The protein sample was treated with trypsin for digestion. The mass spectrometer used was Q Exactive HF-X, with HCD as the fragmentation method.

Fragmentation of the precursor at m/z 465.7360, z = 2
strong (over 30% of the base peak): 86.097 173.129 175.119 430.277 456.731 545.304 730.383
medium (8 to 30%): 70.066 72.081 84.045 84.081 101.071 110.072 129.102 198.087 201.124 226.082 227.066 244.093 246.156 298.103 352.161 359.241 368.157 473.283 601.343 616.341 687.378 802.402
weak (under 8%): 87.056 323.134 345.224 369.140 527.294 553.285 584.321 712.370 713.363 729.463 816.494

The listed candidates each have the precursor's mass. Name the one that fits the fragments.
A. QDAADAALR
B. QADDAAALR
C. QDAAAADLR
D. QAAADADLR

Option A. Totals of matched b and y ions: 8 for A, 5 for B, 6 for C and 2 for D.

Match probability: 0.99
Peak annotations:
  175.12 y1
  359.24 y3
  430.28 y4
  545.30 y5
  616.34 y6
  687.38 y7
  802.40 y8
  244.09 b2
  527.29 y5-H2O
  226.08 b2-H2O
  227.07 b2-NH3
  298.10 b3-NH3
  368.16 b4-H2O
  369.14 b4-NH3
  101.07 a1
  456.73 precursor-H2O²⁺
  84.05 immonium Q-NH3
  86.10 immonium L/I